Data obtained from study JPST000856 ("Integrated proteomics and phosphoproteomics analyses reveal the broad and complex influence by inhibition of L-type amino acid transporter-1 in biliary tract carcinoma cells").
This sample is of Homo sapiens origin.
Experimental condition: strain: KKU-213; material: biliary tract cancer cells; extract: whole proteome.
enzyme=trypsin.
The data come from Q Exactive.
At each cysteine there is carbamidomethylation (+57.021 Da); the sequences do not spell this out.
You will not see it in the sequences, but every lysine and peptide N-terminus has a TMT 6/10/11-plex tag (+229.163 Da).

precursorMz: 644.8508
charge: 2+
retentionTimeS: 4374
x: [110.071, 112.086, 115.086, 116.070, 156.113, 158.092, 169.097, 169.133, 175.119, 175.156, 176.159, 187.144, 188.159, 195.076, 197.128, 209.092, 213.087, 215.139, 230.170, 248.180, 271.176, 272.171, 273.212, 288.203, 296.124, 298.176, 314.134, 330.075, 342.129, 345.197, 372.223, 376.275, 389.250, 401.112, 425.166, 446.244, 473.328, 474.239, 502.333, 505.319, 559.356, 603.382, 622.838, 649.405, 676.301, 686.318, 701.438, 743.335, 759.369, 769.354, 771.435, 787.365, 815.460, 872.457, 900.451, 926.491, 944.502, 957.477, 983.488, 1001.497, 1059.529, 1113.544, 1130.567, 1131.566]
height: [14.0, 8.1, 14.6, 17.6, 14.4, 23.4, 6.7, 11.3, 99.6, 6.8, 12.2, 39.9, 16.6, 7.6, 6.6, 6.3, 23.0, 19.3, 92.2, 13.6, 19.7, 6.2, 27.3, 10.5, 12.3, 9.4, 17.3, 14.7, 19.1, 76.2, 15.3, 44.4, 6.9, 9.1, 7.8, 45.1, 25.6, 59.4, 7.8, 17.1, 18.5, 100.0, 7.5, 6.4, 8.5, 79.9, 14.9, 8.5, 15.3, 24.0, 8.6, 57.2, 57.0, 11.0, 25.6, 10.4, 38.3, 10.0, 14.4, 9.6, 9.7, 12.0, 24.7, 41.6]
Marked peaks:
mz,ion
175.119,y1
288.203,y2
389.250,y3
502.333,y4
603.382,y5
815.460,y7
944.502,y8
345.197,b1
474.239,b2
686.318,b4
787.365,b5
900.451,b6
1001.497,b7
158.092,y1-17
271.176,y2-17
372.223,y3-17
926.491,y8-18
769.354,b5-18
983.488,b7-18
446.244,a2
759.369,a5
872.457,a6
187.144,int(TL-28)
197.128,int(TL-18)
213.087,int(PD)
215.139,int(TL)
296.124,int(PDT-18)
314.134,int(PDT)
342.129,int(EPD)
112.086,imm(R-17)
230.170,tag ion
Suggested sequence: DEPDTLTLR - 99%
Chemical formula: C52[13C]4H94N13[15N]O20; Mass error: -0.2 ppm; Share of listed intensity explained: 69%; Order taken from the database: P3-D4